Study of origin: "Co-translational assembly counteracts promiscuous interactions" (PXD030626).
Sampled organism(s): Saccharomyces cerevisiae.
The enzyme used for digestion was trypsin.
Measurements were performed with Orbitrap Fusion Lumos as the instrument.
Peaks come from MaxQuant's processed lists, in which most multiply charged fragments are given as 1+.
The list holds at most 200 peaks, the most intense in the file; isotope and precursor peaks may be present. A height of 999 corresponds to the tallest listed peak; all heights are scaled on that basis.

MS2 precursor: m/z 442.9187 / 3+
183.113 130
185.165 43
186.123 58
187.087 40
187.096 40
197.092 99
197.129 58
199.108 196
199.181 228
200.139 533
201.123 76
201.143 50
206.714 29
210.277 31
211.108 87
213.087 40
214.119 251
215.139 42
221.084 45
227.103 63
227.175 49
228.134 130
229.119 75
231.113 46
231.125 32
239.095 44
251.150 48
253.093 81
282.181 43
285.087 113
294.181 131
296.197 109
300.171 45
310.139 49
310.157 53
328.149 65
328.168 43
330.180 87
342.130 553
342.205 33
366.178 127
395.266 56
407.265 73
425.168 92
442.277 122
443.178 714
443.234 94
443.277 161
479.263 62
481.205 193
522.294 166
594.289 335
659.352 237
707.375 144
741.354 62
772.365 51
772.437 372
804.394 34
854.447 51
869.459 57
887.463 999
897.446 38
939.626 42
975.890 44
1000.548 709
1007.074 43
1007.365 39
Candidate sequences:
1) VNIIDLHDIFK - very strong
Mods: none | Formula: C62H99N15O17 | Share of listed intensity explained: 54% | Protein's organism: Saccharomyces cerevisiae | Stretches of unproven order: V1-N2, F10-K11
Peak assignments:
m/z 294.181: y_2
m/z 407.265: y_3
m/z 522.294: y_4
m/z 659.352: y_5
m/z 330.180: y_5²⁺
m/z 772.437: y_6
m/z 887.463: y_7
m/z 1000.548: y_8
m/z 214.119: b_2
m/z 869.459: y_7-H2O
m/z 197.092: b_2-NH3
m/z 186.123: a_2
m/z 199.181: internal II-CO
m/z 200.139: internal NI-CO
m/z 201.123: internal ID-CO
m/z 227.175: internal II
m/z 228.134: internal NI
m/z 229.119: internal ID
m/z 251.150: internal LH
m/z 253.093: internal HD
m/z 342.205: internal IID
m/z 366.178: internal DLH
m/z 479.263: internal IDLH
m/z 481.205: internal DLHD
m/z 201.143: internal NI-CO iso1